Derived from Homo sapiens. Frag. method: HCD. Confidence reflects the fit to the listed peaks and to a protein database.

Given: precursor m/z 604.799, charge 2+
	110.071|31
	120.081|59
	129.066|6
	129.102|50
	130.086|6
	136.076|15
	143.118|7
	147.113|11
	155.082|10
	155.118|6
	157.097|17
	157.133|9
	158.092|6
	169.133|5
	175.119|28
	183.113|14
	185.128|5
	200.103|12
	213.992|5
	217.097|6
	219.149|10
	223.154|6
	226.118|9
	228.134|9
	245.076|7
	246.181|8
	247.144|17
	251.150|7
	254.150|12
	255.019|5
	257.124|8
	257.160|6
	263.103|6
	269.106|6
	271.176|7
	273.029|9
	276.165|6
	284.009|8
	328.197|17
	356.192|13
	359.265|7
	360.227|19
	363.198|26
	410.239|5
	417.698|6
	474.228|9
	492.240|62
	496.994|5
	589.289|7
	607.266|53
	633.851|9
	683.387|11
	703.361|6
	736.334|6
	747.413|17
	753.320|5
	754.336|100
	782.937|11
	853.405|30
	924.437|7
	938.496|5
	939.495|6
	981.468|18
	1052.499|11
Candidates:
1. GVAGAVFDESTR (prob. 99%)
Mods: none; Monoisotopic mass: 1207.5833 Da; Share of listed intensity explained: 63%; Bonds covered: 10 of 11; Measured neutral mass: 1207.583 Da; Residues whose order the peaks leave open: G1-V2
Assignments: 754.34 -> y6, 492.24 -> y4, 120.08 -> immonium F, 607.27 -> y5, 129.10 -> a2, 853.41 -> y7, 175.12 -> y1, 363.20 -> y3, 981.47 -> y9, 328.20 -> a5, 157.10 -> b2, 247.14 -> int(VF), 356.19 -> b5, 200.10 -> int(AGA), 1052.50 -> y10, 219.15 -> int(VF-CO), 228.13 -> b3, 474.23 -> y4-H2O, 924.44 -> y8, 245.08 -> int(DE), 276.17 -> y2, 263.10 -> int(FD), 158.09 -> y1-NH3, 129.07 -> int(AG)